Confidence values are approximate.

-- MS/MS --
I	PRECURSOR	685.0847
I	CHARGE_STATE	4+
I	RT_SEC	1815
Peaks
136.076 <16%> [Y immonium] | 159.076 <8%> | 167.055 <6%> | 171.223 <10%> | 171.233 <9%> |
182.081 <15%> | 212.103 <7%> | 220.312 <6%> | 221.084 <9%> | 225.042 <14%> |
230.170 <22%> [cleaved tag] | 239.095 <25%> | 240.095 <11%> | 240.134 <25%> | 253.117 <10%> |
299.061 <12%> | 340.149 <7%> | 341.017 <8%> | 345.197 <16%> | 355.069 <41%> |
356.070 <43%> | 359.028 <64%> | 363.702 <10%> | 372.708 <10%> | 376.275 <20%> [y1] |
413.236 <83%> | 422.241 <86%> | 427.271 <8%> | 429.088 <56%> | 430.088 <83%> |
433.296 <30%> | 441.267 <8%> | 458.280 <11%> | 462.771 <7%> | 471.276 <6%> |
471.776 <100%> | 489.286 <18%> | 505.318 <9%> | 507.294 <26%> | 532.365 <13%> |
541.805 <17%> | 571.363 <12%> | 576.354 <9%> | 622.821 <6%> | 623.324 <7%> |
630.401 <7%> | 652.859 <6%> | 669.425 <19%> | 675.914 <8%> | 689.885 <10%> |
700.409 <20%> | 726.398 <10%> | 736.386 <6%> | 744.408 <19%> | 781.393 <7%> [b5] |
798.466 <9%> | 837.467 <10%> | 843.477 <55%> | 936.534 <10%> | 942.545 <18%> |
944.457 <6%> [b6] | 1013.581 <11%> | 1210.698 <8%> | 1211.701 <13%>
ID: [+229.1629]-YTADTYMAQTAC[+57.0215]DHM[+15.9949]VGVTK[+229.1629], probability 35%; [+229.1629]-YTADTYM[+15.9949]AQTAC[+57.0215]DHMVGVTK[+229.1629], probability 25%
Localization is not certain.
Looks chimeric with: [+229.1629]-DILEHVGK[+229.1629], 2+, precursor 684.92. Ions: 433.296 is y2, 458.280 is b2, 532.365 is y3, 571.363 is b3, 669.425 is y4, 700.409 is b4, 798.466 is y5, 837.467 is b5, 936.534 is b6

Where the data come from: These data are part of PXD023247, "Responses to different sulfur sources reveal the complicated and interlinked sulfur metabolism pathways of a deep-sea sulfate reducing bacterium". The sample was sourced from Oceanidesulfovibrio marinus. Digested with trypsin. Peptides were fragmented with HCD and the spectra were recorded on Q Exactive Plus.